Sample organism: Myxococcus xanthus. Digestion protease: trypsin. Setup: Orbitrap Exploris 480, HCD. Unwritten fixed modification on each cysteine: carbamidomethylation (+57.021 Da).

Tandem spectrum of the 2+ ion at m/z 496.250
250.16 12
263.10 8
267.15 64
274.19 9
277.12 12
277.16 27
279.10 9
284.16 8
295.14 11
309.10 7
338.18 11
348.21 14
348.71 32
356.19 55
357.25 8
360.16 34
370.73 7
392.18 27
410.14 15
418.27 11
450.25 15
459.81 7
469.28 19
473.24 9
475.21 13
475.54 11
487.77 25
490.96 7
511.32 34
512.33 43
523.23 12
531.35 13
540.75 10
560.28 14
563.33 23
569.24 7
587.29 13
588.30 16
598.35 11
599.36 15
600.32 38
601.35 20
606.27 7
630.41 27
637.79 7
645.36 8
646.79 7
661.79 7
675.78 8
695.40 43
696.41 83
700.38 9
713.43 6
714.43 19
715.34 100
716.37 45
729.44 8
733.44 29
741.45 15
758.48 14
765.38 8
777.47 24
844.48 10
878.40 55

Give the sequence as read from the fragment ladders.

The precursor ion at m/z 496.250 carries charge 2+, so its neutral mass is 990.485 Da.

We read the y series from the C-terminus, starting from water plus a proton (19.018):
y 356.19: +337.17 = an unresolved gap
y 469.28: +113.09 = L/I
y 600.32: +131.04 = M
y 715.34: +115.02 = D
y 878.40: +163.06 = Y
End of the y ladder to MH+: 113.09 = L/I

From a start of one proton (1.007), the b ions read from the N-terminal end:
b2 277.16: +276.15 = perhaps L/I + Y (order unknown)
b3 392.18: +115.02 = D
b4 523.23: +131.05 = M

Putting the steps together: LYDML[gap 337.17]. This is not a full sequence. I and L are not distinguished.

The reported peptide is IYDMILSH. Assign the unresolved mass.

LSH weighs 337.175, for the gap of 337.17.
Calculated mass 990.484 Da; observed 990.485 Da.

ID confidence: near certain
Peak annotations:
- 356.19: y_3
- 469.28: y_4
- 600.32: y_5
- 715.34: y_6
- 878.40: y_7
- 277.16: b_2
- 392.18: b_3
- 523.23: b_4
- 338.18: y_3-H2O
- 360.16: int DMI
- 410.14: int YDM